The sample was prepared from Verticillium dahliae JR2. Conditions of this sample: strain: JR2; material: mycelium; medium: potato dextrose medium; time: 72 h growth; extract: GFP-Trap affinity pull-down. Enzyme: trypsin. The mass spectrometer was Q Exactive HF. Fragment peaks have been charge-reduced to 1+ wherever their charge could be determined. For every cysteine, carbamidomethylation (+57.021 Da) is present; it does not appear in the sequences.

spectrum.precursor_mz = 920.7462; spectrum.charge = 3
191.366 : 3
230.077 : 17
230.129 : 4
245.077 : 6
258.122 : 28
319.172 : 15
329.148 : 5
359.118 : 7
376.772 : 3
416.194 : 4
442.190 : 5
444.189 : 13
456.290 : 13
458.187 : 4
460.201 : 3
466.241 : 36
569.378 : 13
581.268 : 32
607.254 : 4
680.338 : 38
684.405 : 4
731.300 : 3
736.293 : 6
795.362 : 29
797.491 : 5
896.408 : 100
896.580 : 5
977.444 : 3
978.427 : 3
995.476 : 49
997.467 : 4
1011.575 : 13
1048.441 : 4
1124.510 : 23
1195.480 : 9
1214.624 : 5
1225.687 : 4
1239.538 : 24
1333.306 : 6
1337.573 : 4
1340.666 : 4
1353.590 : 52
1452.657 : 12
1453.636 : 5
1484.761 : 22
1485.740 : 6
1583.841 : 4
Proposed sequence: DAAWYESGSVEIVNDEVTDVDFSGR
How sure: 99%
Chemical formula: C119H174N30O46
Theoretical neutral mass: 2759.2198 Da
Precursor mass error: -1.1 ppm
Bond coverage: 15 of 24
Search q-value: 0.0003
Precursor neutral mass: 2759.217 Da
Peak labels:
191.366 : 3 ?
230.077 : 17 ND internal
230.129 : 4 AW-CO internal
245.077 : 6 DE internal
258.122 : 28 AW internal
319.172 : 15 y(3)
329.148 : 5 VND internal
359.118 : 7 NDE internal
376.772 : 3 ?
416.194 : 4 a(4)
442.190 : 5 ?
444.189 : 13 b(4)
456.290 : 13 ?
458.187 : 4 VNDE internal
460.201 : 3 ?
466.241 : 36 y(4)
569.378 : 13 ?
581.268 : 32 y(5)
607.254 : 4 b(5)
680.338 : 38 y(6)
684.405 : 4 ?
731.300 : 3 ?
736.293 : 6 b(6)
795.362 : 29 y(7)
797.491 : 5 ?
896.408 : 100 y(8)
896.580 : 5 ?
977.444 : 3 ?
978.427 : 3 ?
995.476 : 49 y(9)
997.467 : 4 ?
1011.575 : 13 ?
1048.441 : 4 b(10)-H2O
1124.510 : 23 y(10)
1195.480 : 9 b(11)
1214.624 : 5 ?
1225.687 : 4 ?
1239.538 : 24 y(11)
1333.306 : 6 ?
1337.573 : 4 ?
1340.666 : 4 ?
1353.590 : 52 y(12)
1452.657 : 12 y(13)
1453.636 : 5 ?
1484.761 : 22 ?
1485.740 : 6 ?
1583.841 : 4 ?